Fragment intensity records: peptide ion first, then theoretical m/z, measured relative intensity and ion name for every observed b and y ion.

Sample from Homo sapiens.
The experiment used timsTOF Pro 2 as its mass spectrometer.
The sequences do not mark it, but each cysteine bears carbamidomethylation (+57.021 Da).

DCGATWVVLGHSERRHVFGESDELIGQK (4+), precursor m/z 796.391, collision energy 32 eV
mz 276.065 intensity 633 = b2
mz 333.086 intensity 766 = b3
mz 404.123 intensity 672 = b4
mz 505.171 intensity 1000 = b5
mz 687.404 intensity 352 = y6
mz 691.250 intensity 305 = b6
mz 889.387 intensity 336 = b8
mz 889.463 intensity 148 = y8
mz 1246.654 intensity 672 = y22++

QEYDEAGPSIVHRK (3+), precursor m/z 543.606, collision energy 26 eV
mz 418.759 intensity 599 = y7++
mz 440.273 intensity 770 = y3
mz 447.269 intensity 1000 = y8++
mz 539.341 intensity 546 = y4
mz 547.309 intensity 441 = y10++
mz 604.823 intensity 619 = y11++
mz 652.425 intensity 382 = y5
mz 686.354 intensity 493 = y12++
mz 739.457 intensity 572 = y6
mz 741.852 intensity 579 = b13++
mz 836.510 intensity 362 = y7
mz 893.532 intensity 335 = y8

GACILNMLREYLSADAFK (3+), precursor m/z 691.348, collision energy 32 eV
mz 289.096 intensity 818 = b3
mz 294.181 intensity 171 = y2
mz 365.218 intensity 161 = y3
mz 402.181 intensity 243 = b4
mz 457.735 intensity 240 = y8++
mz 480.245 intensity 144 = y4
mz 515.265 intensity 151 = b5
mz 515.270 intensity 226 = b9++
mz 551.282 intensity 331 = y5
mz 579.792 intensity 195 = b10++
mz 600.306 intensity 393 = y10++
mz 629.308 intensity 159 = b6
mz 638.314 intensity 396 = y6
mz 656.848 intensity 433 = y11++
mz 722.369 intensity 249 = y12++
mz 751.398 intensity 169 = y7
mz 760.348 intensity 142 = b7
mz 779.390 intensity 569 = y13++
mz 835.932 intensity 1000 = y14++
mz 854.413 intensity 149 = b15++
mz 873.432 intensity 113 = b8
mz 892.474 intensity 904 = y15++
mz 914.462 intensity 157 = y8
mz 963.466 intensity 128 = b17++
mz 972.490 intensity 358 = y16++
mz 1029.533 intensity 171 = b9
mz 1043.504 intensity 103 = y9
mz 1321.639 intensity 128 = b11

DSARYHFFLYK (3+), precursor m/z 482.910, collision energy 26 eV
mz 310.176 intensity 535 = y2
mz 359.202 intensity 535 = y5++
mz 365.667 intensity 563 = b6++
mz 423.260 intensity 204 = y3
mz 427.732 intensity 657 = y6++
mz 430.204 intensity 380 = b4
mz 439.201 intensity 723 = b7++
mz 512.735 intensity 457 = b8++
mz 569.277 intensity 1000 = b9++
mz 570.329 intensity 547 = y4
mz 587.314 intensity 347 = y8++
mz 593.268 intensity 576 = b5
mz 622.832 intensity 490 = y9++
mz 666.348 intensity 498 = y10++
mz 717.397 intensity 310 = y5
mz 730.327 intensity 298 = b6
mz 877.395 intensity 261 = b7
mz 1024.464 intensity 216 = b8
mz 1137.548 intensity 110 = b9

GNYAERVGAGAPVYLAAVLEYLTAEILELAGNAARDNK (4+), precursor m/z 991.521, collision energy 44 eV
mz 572.281 intensity 493 = b12++
mz 621.815 intensity 230 = b13++
mz 674.358 intensity 296 = y6
mz 703.347 intensity 1000 = b14++
mz 759.889 intensity 728 = b15++
mz 790.384 intensity 498 = b7
mz 795.407 intensity 591 = b16++
mz 830.926 intensity 301 = b17++
mz 843.444 intensity 601 = y16++
mz 845.422 intensity 648 = y8
mz 847.406 intensity 188 = b8
mz 880.460 intensity 784 = b18++
mz 899.987 intensity 639 = y17++
mz 916.460 intensity 394 = y9
mz 918.443 intensity 319 = b9
mz 937.002 intensity 296 = b19++
mz 975.464 intensity 559 = b10
mz 981.518 intensity 347 = y18++
mz 1001.523 intensity 578 = b20++
mz 1029.544 intensity 244 = y10
mz 1046.039 intensity 554 = y19++
mz 1046.501 intensity 540 = b11
mz 1102.582 intensity 493 = y20++
mz 1152.116 intensity 502 = y21++
mz 1187.634 intensity 465 = y22++
mz 1223.153 intensity 540 = y23++
mz 1225.639 intensity 338 = b24++
mz 1242.623 intensity 362 = b13
mz 1271.670 intensity 319 = y12
mz 1279.695 intensity 357 = y24++
mz 1361.227 intensity 286 = y25++
mz 1384.754 intensity 225 = y13
mz 1405.686 intensity 305 = b14

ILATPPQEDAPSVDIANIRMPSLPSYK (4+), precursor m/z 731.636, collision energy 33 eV
mz 227.175 intensity 99 = b2
mz 298.213 intensity 1000 = b3
mz 399.260 intensity 588 = b4
mz 494.261 intensity 681 = y4
mz 593.366 intensity 258 = b6
mz 653.353 intensity 505 = y11++
mz 688.871 intensity 632 = y12++
mz 694.377 intensity 802 = y6
mz 721.424 intensity 203 = b7
mz 745.413 intensity 709 = y13++
mz 802.927 intensity 654 = y14++
mz 850.467 intensity 533 = b8
mz 852.461 intensity 549 = y15++
mz 895.977 intensity 571 = y16++
mz 922.470 intensity 302 = y8
mz 944.503 intensity 830 = y17++
mz 965.494 intensity 308 = b9
mz 980.022 intensity 467 = y18++
mz 1036.531 intensity 610 = b10
mz 1037.536 intensity 368 = y19++
mz 1078.571 intensity 115 = y9
mz 1102.057 intensity 489 = y20++
mz 1133.584 intensity 517 = b11
mz 1214.612 intensity 368 = y22++
mz 1215.639 intensity 577 = b23++
mz 1305.698 intensity 291 = y11
mz 1376.735 intensity 517 = y12

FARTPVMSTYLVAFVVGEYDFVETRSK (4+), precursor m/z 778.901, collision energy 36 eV
mz 491.294 intensity 856 = y4
mz 496.255 intensity 683 = b9++
mz 577.787 intensity 898 = b10++
mz 634.329 intensity 850 = b11++
mz 665.817 intensity 671 = y11++
mz 672.383 intensity 138 = b6
mz 683.863 intensity 1000 = b12++
mz 719.382 intensity 485 = b13++
mz 719.405 intensity 772 = y6
mz 838.420 intensity 455 = y14++
mz 842.450 intensity 270 = b15++
mz 873.938 intensity 353 = y15++
mz 920.495 intensity 916 = b17++
mz 923.473 intensity 557 = y16++
mz 980.015 intensity 491 = y17++
mz 991.503 intensity 156 = b9

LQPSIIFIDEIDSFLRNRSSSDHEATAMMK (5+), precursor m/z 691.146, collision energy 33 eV
mz 242.150 intensity 874 = b2
mz 278.153 intensity 1000 = y2
mz 426.235 intensity 926 = b4
mz 652.316 intensity 631 = y6
mz 781.358 intensity 684 = y7
mz 799.471 intensity 116 = b7
mz 1120.476 intensity 347 = y10
mz 1270.579 intensity 716 = y22++

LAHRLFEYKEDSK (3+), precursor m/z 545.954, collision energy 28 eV
mz 234.145 intensity 1000 = y2
mz 349.172 intensity 316 = y3
mz 434.245 intensity 575 = b7++
mz 478.214 intensity 414 = y4
mz 478.288 intensity 182 = b4
mz 579.825 intensity 477 = b9++
mz 591.373 intensity 235 = b5
mz 606.309 intensity 302 = y5
mz 644.346 intensity 197 = b10++
mz 657.838 intensity 425 = y10++
mz 701.859 intensity 930 = b11++
mz 726.367 intensity 470 = y11++
mz 738.441 intensity 88 = b6
mz 745.375 intensity 368 = b12++
mz 761.886 intensity 733 = y12++
mz 769.373 intensity 309 = y6
mz 867.484 intensity 337 = b7
mz 898.415 intensity 337 = y7
mz 1030.547 intensity 225 = b8

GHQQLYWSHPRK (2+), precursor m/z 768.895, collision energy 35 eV
mz 323.146 intensity 1000 = b3
mz 400.267 intensity 847 = y3
mz 451.205 intensity 695 = b4
mz 564.289 intensity 534 = b5
mz 624.358 intensity 756 = y5
mz 727.352 intensity 473 = b6
mz 810.437 intensity 641 = y6
mz 913.432 intensity 389 = b7
mz 973.500 intensity 435 = y7
mz 1000.464 intensity 733 = b8
mz 1086.584 intensity 603 = y8
mz 1137.522 intensity 153 = b9
mz 1214.643 intensity 565 = y9

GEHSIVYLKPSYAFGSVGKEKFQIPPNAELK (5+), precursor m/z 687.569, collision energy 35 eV
mz 384.716 intensity 663 = y7++
mz 574.320 intensity 513 = y5
mz 606.325 intensity 931 = b11++
mz 623.315 intensity 281 = b6
mz 671.372 intensity 494 = y6
mz 687.856 intensity 288 = b12++
mz 723.375 intensity 663 = b13++
mz 768.425 intensity 375 = y7
mz 771.438 intensity 694 = y13++
mz 786.378 intensity 456 = b7
mz 796.909 intensity 1000 = b14++
mz 799.949 intensity 669 = y14++
mz 825.420 intensity 506 = b15++
mz 868.936 intensity 819 = b16++
mz 881.509 intensity 775 = y8
mz 899.462 intensity 450 = b8
mz 921.510 intensity 506 = y17++
mz 995.044 intensity 644 = y18++
mz 1009.568 intensity 125 = y9
mz 1027.557 intensity 312 = b9

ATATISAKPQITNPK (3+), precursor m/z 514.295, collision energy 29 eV
mz 358.208 intensity 685 = y3
mz 459.256 intensity 1000 = y4
mz 542.311 intensity 854 = y10++
mz 572.340 intensity 497 = y5
mz 598.854 intensity 982 = y11++
mz 649.359 intensity 727 = b13++
mz 649.377 intensity 715 = y12++
mz 684.896 intensity 770 = y13++
mz 735.420 intensity 588 = y14++
mz 797.452 intensity 521 = y7
mz 925.547 intensity 624 = y8
mz 996.584 intensity 309 = y9
mz 1083.616 intensity 164 = y10